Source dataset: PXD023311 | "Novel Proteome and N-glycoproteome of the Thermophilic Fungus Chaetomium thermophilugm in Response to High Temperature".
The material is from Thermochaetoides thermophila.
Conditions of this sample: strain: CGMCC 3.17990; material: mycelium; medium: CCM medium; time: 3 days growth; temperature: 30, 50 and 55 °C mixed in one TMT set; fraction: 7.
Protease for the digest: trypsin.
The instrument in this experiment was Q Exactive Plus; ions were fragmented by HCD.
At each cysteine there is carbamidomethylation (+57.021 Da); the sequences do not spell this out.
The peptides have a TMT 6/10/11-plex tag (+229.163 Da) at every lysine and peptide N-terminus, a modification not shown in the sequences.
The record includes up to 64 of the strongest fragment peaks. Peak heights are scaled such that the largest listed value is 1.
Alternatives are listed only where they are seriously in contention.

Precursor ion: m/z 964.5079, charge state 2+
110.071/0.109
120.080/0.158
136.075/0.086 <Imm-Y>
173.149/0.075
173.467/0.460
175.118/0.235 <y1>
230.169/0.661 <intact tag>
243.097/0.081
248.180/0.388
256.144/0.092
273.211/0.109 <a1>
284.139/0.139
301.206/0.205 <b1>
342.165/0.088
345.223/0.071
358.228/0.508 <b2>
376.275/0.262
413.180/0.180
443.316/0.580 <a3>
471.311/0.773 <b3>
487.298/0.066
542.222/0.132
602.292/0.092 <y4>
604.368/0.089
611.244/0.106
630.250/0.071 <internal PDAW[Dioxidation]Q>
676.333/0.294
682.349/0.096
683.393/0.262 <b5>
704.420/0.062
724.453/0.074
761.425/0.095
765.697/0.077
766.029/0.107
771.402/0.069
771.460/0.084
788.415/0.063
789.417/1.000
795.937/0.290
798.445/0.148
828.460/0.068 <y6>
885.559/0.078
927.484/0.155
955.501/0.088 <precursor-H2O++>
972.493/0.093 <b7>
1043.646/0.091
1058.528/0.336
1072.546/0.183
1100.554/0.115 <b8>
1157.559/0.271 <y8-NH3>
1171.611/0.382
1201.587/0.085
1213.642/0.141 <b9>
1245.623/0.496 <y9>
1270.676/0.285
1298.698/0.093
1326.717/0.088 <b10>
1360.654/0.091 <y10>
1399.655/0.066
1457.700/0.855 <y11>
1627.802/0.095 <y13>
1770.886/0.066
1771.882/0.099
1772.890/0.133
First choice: AGIPDAW[Dioxidation]QLIYTYR (high)
Formula: C87[13C]4H135N20[15N]O25 | Calculated mass: 1927.0043 Da | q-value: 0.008 | From protein: Uncharacterized protein (CTHT_0064040, G0SEK2) | Location: 111-124 | Observed mass: 1927.001 Da | Stretches of unproven order: A6-W7, Y11-Y13